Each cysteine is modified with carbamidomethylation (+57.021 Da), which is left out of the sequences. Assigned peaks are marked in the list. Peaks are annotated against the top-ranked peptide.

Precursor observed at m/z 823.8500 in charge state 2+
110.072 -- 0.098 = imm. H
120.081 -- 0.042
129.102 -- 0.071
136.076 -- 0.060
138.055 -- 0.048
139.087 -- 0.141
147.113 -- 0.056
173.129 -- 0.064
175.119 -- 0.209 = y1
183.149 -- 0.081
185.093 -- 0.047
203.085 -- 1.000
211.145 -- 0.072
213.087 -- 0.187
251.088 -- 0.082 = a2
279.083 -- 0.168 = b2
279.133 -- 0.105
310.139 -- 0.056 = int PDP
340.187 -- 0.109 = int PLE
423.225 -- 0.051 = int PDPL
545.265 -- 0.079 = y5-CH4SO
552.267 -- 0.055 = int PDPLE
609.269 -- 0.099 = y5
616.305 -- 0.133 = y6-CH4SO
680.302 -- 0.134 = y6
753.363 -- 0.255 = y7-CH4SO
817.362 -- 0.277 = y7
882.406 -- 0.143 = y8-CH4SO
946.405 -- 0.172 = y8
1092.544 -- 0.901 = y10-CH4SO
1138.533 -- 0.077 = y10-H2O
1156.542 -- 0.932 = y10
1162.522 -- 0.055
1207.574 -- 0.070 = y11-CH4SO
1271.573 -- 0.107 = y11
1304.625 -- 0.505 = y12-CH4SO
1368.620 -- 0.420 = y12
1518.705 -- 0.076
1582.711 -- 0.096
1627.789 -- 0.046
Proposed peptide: MM(+15.99)PDPLEHATGM(+15.99)ER (confidence 0.60); M(+15.99)MPDPLEHATGM(+15.99)ER (confidence 0.40)
Neutral mass: 1645.685 Da

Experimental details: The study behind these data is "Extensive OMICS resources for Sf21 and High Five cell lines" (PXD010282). The study covers Spodoptera frugiperda and Trichoplusia ni. Recorded for this sample: strain: Sf21; material: cells; extract: tryptic peptides, high pH reversed-phase prefractionated; method: MaxQuant Andromeda peak list, HCD FTMS. The proteins underwent trypsin digestion. Fragments with a clear isotope pattern were recalculated as singly charged ions.